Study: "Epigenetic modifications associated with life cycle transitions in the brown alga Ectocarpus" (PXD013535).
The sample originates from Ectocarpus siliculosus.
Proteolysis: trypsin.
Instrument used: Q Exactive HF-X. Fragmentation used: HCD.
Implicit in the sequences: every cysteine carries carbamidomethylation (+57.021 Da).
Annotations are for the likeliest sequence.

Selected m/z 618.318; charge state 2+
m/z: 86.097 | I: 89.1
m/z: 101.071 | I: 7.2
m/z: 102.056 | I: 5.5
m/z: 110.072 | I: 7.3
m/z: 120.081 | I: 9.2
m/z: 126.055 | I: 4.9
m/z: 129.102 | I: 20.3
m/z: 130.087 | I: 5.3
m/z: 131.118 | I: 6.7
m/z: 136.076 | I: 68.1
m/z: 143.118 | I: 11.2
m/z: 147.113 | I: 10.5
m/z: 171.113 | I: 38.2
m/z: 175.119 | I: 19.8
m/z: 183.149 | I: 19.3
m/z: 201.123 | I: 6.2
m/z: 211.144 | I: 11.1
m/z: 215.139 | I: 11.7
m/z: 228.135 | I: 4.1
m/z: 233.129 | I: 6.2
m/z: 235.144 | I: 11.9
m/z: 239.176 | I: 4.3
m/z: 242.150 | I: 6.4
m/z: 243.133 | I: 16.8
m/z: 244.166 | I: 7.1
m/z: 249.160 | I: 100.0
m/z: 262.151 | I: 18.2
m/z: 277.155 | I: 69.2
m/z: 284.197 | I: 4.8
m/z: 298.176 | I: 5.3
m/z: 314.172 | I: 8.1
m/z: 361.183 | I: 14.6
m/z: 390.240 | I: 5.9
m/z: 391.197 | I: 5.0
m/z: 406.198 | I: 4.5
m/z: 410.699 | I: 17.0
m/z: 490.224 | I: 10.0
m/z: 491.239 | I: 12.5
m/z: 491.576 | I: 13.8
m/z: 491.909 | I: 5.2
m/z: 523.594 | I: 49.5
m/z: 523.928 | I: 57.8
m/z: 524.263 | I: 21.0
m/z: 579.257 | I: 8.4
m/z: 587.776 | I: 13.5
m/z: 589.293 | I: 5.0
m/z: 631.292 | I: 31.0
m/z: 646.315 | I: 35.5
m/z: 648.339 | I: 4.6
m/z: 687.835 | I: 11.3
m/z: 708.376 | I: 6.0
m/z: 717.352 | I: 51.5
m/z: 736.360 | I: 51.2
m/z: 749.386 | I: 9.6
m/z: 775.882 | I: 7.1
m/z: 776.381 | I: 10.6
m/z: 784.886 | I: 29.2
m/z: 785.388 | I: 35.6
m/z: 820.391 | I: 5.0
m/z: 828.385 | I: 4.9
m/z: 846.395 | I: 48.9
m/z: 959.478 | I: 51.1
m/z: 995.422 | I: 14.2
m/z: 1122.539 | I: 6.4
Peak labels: [(175.12, "y1 +R"), (361.18, "y3 +GE"), (490.22, "y4 +E"), (589.29, "y5 +V"), (646.32, "y6 +G"), (717.35, "y7 +A"), (846.40, "y8 +E"), (959.48, "y9 +L"), (1122.54, "y10 +Y"), (277.16, "b2 +LY"), (390.24, "b3 +L"), (828.39, "y8-18"), (249.16, "a2"), (215.14, "int LE-28"), (228.14, "int AGV"), (243.13, "int LE"), (314.17, "int LEA"), (406.20, "int YLE"), (86.10, "L/I immonium"), (102.06, "E immonium"), (136.08, "Y immonium")]
Ranking:
#1 LYLEAGVEGER (prob. 99%)
Modified residues: none; Chemical formula: C54H86N14O19; Calculated monoisotopic mass: 1234.6194 Da; Matched intensity: 50%; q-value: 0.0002; Measured neutral mass: 1234.621 Da; Order not shown by the fragments: G9-E10